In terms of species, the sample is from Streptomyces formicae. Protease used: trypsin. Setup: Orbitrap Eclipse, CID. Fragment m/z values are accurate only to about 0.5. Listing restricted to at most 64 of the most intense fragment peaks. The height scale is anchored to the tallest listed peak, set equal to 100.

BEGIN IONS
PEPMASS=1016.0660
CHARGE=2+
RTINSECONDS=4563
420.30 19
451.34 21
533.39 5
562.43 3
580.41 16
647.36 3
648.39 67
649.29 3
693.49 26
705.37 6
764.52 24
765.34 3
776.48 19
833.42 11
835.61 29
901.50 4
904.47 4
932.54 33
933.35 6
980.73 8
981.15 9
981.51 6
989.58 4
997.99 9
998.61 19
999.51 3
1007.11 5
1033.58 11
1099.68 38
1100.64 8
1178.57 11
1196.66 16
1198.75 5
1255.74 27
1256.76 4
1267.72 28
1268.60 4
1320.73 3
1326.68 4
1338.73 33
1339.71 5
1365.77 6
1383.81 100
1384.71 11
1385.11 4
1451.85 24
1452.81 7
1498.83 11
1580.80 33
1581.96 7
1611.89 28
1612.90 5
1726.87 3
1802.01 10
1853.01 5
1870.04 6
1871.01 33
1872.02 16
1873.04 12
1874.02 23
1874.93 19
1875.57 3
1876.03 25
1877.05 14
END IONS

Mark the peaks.
451.34,y1 +K(+304.21)
580.41,y2 +E
693.49,y3 +L
764.52,y4 +A
835.61,y5 +A
998.61,y6 +Y
1099.68,y7 +T
1198.75,y8 +V
1255.74,y9 +G
1326.68,y10 +A
1383.81,y11 +G
1498.83,y12 +D
1611.89,y13 +L
420.30,b1 +(+304.21)-D
533.39,b2 +L
648.39,b3 +D
705.37,b4 +G
776.48,b5 +A
833.42,b6 +G
932.54,b7 +V
1033.58,b8 +T
1196.66,b9 +Y
1267.72,b10 +A
1338.73,b11 +A
1451.85,b12 +L
1580.80,b13 +E
562.43,y2-H2O
1365.77,y11-H2O
1178.57,b9-H2O
1320.73,b11-H2O
904.47,a7
1007.11,prec-H2O^2
649.29,b3 M+1
765.34,y4 M+1
933.35,b7 M+1
999.51,y6 M+1
1100.64,y7 M+1
1256.76,y9 M+1
1268.60,b10 M+1
1339.71,b11 M+1
1384.71,y11 M+1
1452.81,b12 M+1
1581.96,b13 M+1
1612.90,y13 M+1

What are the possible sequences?
(+304.21)-DLDGAGVTYAALEK(+304.21)
Confidence: 99%
Runners-up: none

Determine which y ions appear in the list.
y1, y2, y3, y4, y5, y6, y7, y8, y9, y10, y11, y12 and y13.

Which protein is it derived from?
NADH-quinone oxidoreductase (KY5_4713, A0A291QDF5), residues 387 to 400.

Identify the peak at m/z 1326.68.
m/z 1326.68 is due to y10, that is, the last 10 residues (AGVTYAALEK), charge 1+.

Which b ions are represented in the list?
b1, b2, b3, b4, b5, b6, b7, b8, b9, b10, b11, b12 and b13.